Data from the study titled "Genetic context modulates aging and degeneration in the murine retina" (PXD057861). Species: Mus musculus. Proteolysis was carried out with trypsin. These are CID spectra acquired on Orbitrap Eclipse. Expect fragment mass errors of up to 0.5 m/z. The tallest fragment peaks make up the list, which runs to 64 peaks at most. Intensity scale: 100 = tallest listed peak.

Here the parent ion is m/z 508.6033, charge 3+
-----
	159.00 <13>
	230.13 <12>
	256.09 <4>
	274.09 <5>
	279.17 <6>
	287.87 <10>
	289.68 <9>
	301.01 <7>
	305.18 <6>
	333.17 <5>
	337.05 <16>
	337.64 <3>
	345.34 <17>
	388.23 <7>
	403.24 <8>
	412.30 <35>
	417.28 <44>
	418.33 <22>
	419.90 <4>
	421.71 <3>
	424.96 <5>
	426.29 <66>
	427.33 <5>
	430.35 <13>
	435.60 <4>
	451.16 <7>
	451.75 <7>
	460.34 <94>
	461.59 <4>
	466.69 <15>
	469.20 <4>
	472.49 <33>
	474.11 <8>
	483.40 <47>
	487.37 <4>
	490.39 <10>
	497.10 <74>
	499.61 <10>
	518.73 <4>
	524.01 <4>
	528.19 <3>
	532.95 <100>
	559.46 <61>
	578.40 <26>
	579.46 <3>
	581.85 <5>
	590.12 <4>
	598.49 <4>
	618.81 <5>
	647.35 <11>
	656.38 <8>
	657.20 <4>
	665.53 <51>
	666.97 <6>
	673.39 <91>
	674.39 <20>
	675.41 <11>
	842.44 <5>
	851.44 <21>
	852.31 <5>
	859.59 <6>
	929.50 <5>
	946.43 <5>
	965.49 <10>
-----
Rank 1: [TMTpro]-IC[Carbamidomethyl]SWNVDGLR (prob. 0.99)
Modifications: a TMTpro tag on the N-terminus and carbamidomethylation on C2 | Calculated monoisotopic mass: 1522.7887 Da | Error: -0.4 ppm | Explained intensity: 63% | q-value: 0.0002 | Source protein: DNA repair nuclease/redox regulator APEX1 (Apex1, P28352) | Protein positions: 63-72 | Order not fixed by the main ion series: I1-C2, L9-R10
Peaks accounted for: 532.95 [b6++] | 460.34 [y4+] | 673.39 [y6+] | 426.29 [b4++] | 559.46 [y5+] | 665.53 [b3+] | 483.40 [b5++] | 578.40 [b2+] | 851.44 [b4+] | 674.39 [y6+ isotope] | 345.34 [y3+] | 337.05 [y6++] | 159.00 [immonium W] | 430.35 [y7++] | 647.35 [b3-H2O+] | 965.49 [b5+] | 289.68 [b2++] | 656.38 [y6-NH3+] | 859.59 [y7+] | 618.81 [b8++] | 842.44 [y7-NH3+] | 946.43 [y8+] | 929.50 [y8-NH3+] | 852.31 [b4+ isotope] | 657.20 [y6-NH3+ isotope] | 579.46 [b2+ isotope]